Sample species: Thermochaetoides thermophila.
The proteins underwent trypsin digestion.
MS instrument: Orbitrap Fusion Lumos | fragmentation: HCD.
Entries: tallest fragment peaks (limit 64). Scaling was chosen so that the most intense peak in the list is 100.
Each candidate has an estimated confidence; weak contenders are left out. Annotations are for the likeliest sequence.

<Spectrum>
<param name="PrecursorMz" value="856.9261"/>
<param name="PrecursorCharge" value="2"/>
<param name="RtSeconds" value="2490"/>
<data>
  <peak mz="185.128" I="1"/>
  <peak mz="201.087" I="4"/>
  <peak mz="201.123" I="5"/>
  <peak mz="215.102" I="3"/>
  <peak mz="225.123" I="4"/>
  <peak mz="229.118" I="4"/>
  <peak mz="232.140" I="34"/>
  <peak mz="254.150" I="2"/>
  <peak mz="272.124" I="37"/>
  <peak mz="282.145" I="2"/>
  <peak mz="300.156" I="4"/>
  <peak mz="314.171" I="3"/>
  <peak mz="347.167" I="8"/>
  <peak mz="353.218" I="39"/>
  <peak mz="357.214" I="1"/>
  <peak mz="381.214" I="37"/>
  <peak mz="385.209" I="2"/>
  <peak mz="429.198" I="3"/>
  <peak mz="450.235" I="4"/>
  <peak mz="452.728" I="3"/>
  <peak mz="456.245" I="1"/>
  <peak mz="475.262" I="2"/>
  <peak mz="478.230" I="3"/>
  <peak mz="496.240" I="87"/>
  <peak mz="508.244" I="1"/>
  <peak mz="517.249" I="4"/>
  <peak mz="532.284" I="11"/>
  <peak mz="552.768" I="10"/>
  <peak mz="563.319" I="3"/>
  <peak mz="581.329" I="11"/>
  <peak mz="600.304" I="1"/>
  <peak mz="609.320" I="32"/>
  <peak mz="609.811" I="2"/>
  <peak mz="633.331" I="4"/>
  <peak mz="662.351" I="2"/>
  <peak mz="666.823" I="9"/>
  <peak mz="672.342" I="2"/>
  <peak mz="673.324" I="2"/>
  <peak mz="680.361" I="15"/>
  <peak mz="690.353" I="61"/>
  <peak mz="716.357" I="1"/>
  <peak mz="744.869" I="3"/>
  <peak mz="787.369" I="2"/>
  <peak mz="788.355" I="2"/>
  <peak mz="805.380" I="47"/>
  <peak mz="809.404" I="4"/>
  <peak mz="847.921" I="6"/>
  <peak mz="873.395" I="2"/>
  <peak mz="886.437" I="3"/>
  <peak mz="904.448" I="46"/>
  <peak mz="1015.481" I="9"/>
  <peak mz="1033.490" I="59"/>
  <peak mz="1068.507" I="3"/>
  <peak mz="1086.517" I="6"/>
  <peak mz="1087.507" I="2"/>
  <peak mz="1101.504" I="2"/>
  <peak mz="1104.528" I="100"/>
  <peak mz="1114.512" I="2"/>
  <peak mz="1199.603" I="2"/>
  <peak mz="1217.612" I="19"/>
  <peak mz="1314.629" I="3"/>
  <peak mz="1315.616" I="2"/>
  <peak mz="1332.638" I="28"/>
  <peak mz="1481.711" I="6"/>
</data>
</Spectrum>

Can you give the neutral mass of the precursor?
1711.838 Da. Working: subtract the proton mass 1.00728 from the m/z, then multiply by 2.

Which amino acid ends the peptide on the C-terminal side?
R, that is, arginine.

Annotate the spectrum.
| m/z | ion |
|---|---|
| 232.140 | y2 +GR |
| 347.167 | y3 +D |
| 475.262 | y4 +K |
| 532.284 | y5 +G |
| 633.331 | y6 +T |
| 690.353 | y7 +G |
| 805.380 | y8 +D |
| 904.448 | y9 +V |
| 452.728 | y9++ |
| 1033.490 | y10 +E |
| 517.249 | y10++ |
| 1104.528 | y11 +A |
| 552.768 | y11++ |
| 1217.612 | y12 +I |
| 1332.638 | y13 +D |
| 666.823 | y13++ |
| 716.357 | y14++ +V |
| 744.869 | y15++ +G |
| 225.123 | b2 +[Gln->pyro-Glu]-QL |
| 282.145 | b3 +G |
| 381.214 | b4 +V |
| 496.240 | b5 +D |
| 609.320 | b6 +I |
| 680.361 | b7 +A |
| 809.404 | b8 +E |
| 1481.711 | b15 |
| 672.342 | y7-H2O |
| 673.324 | y7-NH3 |
| 787.369 | y8-H2O |
| 788.355 | y8-NH3 |
| 886.437 | y9-H2O |
| 1015.481 | y10-H2O |
| 508.244 | y10-H2O++ |
| 1086.517 | y11-H2O |
| 1087.507 | y11-NH3 |
| 1199.603 | y12-H2O |
| 600.304 | y12-H2O++ |
| 1314.629 | y13-H2O |
| 1315.616 | y13-NH3 |
| 478.230 | b5-H2O |
| 662.351 | b7-H2O |
| 254.150 | a3 |
| 353.218 | a4 |
| 581.329 | a6 |
| 847.921 | p-H2O++ |
| 185.128 | internal-IA |
| 201.087 | internal-AE |
| 201.123 | internal-DI-CO |
| 215.102 | internal-VD |
| 229.118 | internal-DI |
| 272.124 | internal-GVD |
| 300.156 | internal-DIA |
| 314.171 | internal-IAE |
| 385.209 | internal-LGVD |
| 429.198 | internal-DIAE |

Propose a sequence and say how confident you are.
[Gln->pyro-Glu]-QLGVDIAEVDGTGKDGR
Assignment confidence: very high, 99%
Other contenders: none in contention